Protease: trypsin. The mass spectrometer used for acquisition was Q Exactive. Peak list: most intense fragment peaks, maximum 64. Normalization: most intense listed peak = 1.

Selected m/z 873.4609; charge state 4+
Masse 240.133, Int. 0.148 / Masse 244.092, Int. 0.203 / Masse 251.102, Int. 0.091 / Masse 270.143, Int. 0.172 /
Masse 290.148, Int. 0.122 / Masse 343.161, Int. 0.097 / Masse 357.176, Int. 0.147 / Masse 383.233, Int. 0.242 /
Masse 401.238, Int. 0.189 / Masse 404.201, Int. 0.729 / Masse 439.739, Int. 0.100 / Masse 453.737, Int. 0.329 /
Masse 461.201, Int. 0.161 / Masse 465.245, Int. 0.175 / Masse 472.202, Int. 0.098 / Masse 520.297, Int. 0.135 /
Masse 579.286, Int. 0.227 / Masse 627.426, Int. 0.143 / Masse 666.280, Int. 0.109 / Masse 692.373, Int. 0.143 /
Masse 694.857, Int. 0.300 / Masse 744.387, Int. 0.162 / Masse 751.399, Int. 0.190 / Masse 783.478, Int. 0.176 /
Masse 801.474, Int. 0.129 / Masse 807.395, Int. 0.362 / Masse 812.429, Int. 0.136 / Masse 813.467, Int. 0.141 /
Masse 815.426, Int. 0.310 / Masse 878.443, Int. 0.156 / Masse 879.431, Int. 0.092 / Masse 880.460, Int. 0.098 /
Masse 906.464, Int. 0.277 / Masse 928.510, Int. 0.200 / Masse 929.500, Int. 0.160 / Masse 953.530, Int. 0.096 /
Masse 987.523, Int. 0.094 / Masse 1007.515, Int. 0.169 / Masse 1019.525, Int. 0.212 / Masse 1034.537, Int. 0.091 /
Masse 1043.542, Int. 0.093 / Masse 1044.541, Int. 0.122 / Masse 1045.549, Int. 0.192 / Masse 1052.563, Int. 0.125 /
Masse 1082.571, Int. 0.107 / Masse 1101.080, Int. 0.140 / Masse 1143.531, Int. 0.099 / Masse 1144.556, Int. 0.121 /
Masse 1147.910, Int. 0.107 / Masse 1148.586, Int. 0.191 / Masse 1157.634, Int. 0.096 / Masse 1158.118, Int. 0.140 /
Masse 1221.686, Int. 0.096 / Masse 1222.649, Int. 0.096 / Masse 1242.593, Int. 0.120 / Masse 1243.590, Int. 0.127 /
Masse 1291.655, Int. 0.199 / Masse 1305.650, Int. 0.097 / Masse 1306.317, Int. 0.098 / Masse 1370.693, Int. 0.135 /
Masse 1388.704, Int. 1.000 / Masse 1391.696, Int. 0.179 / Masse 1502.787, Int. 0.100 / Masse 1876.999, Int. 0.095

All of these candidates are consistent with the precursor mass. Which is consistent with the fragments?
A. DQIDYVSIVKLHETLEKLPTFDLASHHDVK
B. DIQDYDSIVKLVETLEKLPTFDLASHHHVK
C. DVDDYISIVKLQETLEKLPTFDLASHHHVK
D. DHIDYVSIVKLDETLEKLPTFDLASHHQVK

Option B, DIQDYDSIVKLVETLEKLPTFDLASHHHVK.

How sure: 99%
Peak annotations:
1388.704  y12
815.426  y7
694.857  y12^2+
383.233  y3
928.510  y8
1291.655  y11
1045.549  y27^3+
751.399  y13^2+
744.387  y6
461.201  int PTFD
357.176  b3
1101.080  y19^2+
520.297  y4
1370.693  y12-H2O
472.202  b4
1221.686  y21^2+
1157.634  y20^2+
1043.542  y9